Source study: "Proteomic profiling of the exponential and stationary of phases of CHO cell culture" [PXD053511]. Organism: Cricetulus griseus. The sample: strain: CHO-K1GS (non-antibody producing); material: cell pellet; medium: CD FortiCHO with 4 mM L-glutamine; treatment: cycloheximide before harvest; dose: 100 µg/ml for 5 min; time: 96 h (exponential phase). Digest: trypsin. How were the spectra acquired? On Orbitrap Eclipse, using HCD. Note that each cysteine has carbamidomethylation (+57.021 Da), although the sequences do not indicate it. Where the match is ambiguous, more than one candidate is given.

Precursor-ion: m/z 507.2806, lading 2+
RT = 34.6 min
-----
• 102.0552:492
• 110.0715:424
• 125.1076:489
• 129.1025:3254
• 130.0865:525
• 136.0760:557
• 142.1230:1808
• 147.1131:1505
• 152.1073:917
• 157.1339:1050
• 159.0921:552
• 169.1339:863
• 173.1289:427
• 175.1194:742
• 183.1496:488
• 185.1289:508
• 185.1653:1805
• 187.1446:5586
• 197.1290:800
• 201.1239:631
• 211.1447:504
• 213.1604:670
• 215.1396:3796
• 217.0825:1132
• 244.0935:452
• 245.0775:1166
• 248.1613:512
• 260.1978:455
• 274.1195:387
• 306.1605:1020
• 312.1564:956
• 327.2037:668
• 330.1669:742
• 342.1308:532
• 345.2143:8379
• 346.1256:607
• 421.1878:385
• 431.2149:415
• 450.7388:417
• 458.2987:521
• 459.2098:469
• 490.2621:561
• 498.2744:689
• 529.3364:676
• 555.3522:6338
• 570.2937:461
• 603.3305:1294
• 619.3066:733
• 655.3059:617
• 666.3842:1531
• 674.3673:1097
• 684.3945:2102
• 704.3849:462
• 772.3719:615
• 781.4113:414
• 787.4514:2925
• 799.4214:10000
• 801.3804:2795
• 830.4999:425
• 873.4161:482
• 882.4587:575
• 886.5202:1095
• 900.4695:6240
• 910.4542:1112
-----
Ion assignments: 147.1131 y1, 248.1613 y2, 345.2143 y3, 458.2987 y4, 555.3522 y5, 684.3945 y6, 799.4214 y7, 900.4695 y8, 450.7388 y8(2+), 215.1396 b2, 330.1669 b3, 459.2098 b4, 129.1025 y1-18, 130.0865 y1-17, 327.2037 y3-18, 666.3842 y6-18, 781.4113 y7-18, 882.4587 y8-18, 197.1290 b2-18, 312.1564 b3-18, 187.1446 a2, 431.2149 a4, 498.2744 p-18(2+), 183.1496 int(PL-28), 211.1447 int(PL), 217.0825 int(TD), 245.0775 int(DE), 342.1308 int(DEP), 346.1256 int(TDE), 102.0552 E immonium
Peptide: LTDEPLPTK
Estimated confidence: high, 99%
Elemental formula: C45H76N10O16
Monoisotopic mass: 1012.5441 Da
Precursor error: +2.5 ppm
Matched intensity: 68%
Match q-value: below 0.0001
Protein match: Ras-related protein Rab (Rab32, G3I7B3)
Position in protein: 209-217
Protein's organism: Cricetulus griseus